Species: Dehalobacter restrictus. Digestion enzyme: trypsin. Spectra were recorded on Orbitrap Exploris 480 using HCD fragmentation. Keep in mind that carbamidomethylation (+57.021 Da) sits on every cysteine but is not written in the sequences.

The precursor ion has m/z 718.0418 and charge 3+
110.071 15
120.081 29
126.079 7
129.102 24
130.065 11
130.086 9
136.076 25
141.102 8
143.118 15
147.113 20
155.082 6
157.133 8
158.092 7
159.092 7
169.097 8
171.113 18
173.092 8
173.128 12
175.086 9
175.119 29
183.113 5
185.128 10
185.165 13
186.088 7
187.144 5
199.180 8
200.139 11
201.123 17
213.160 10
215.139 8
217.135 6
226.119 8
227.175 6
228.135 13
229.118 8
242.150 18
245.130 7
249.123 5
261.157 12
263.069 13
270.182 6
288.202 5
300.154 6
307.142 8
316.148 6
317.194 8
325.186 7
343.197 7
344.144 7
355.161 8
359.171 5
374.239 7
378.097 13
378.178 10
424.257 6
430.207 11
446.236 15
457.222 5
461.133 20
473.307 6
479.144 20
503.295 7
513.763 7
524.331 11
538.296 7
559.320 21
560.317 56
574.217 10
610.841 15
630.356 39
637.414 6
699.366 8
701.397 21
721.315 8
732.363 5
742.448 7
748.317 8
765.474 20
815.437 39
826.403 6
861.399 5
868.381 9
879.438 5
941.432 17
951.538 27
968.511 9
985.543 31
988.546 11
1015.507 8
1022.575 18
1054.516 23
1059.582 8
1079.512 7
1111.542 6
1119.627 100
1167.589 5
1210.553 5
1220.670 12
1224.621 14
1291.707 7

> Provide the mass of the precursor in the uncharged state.
Mass (neutral) 2151.104 Da, computed as (m/z − 1.00728) × 3.

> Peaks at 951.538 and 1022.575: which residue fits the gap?
The step is 71.037; alanine (A) has residue mass 71.037 and matches it.

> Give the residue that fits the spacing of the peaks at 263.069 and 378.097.
Measured gap 115.028 versus residue mass 115.027: a match to aspartate (D).

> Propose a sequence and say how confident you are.
M(+15.99)DDTIVGLATPAGEGAIHVIR
Reliability: very high, 99%

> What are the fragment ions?
175.119 is y1, 288.202 is y2, 524.331 is y4, 637.414 is y5, 765.474 is y7, 951.538 is y9, 1022.575 is y10, 1119.627 is y11, 560.317 is y11^2, 1220.670 is y12, 610.841 is y12^2, 1291.707 is y13, 263.069 is b2, 378.097 is b3, 479.144 is b4, 748.317 is b7, 861.399 is b8, 158.092 is y1-NH3, 461.133 is b4-H2O, 574.217 is b5-H2O, 226.119 is internal PAG, 242.150 is internal GLA, 270.182 is internal IVG, 343.197 is internal GLAT, 355.161 is internal PAGE, 110.071 is imm(H)

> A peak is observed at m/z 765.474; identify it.
m/z 765.474 = y7; the last 7 residues (GAIHVIR), charge 1+.

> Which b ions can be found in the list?
b2, b3, b4, b7 and b8.